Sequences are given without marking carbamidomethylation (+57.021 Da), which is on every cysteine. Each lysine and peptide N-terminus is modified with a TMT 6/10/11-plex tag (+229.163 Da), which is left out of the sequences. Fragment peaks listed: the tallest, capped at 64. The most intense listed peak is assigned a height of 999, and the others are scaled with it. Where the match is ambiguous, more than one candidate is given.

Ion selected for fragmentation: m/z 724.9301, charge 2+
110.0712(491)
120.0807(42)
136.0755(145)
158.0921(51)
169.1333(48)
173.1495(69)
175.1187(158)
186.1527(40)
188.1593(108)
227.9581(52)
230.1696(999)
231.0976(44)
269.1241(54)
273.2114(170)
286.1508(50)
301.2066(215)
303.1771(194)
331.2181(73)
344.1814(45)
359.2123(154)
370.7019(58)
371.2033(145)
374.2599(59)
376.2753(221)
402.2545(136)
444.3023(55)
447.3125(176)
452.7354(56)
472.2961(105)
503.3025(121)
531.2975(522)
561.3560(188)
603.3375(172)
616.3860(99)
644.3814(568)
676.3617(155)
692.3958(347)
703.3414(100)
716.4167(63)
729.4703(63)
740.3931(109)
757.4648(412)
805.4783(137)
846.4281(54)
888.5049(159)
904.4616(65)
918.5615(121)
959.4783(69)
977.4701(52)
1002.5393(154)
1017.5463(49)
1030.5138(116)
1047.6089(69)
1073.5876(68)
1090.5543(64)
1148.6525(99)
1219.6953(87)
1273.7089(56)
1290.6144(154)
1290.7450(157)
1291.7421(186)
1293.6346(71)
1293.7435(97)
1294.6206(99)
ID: ATELLMNAK (very high)
Modified residues: only the fixed ones
Molecular formula: C58[13C]8H115N13[15N]2O18S
Calculated monoisotopic mass: 1447.8474 Da
Error: -1.2 ppm
Explained intensity: 56%
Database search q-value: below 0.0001
Observed mass: 1447.846 Da
Ions assigned: tag ion at 230.1696, internal-TE at 231.0976, a_1 at 273.2114, b_1 at 301.2066, internal-TEL at 344.1814, a_2 at 374.2599, y_1 at 376.2753, b_2 at 402.2545, y_2 at 447.3125, a_3 at 503.3025, b_3 at 531.2975, y_3 at 561.3560, a_4 at 616.3860, b_4 at 644.3814, y_4 at 692.3958, p-17^2 at 716.4167, a_5 at 729.4703, b_5 at 757.4648, y_5 at 805.4783, b_6 at 888.5049, y_6 at 918.5615, b_7 at 1002.5393, y_7 at 1047.6089, b_8 at 1073.5876, y_8 at 1148.6525

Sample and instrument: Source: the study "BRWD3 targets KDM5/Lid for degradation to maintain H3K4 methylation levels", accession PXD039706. Sample: Drosophila melanogaster. Proteolysis was carried out with trypsin. Fragmentation: HCD; instrument: Orbitrap Fusion.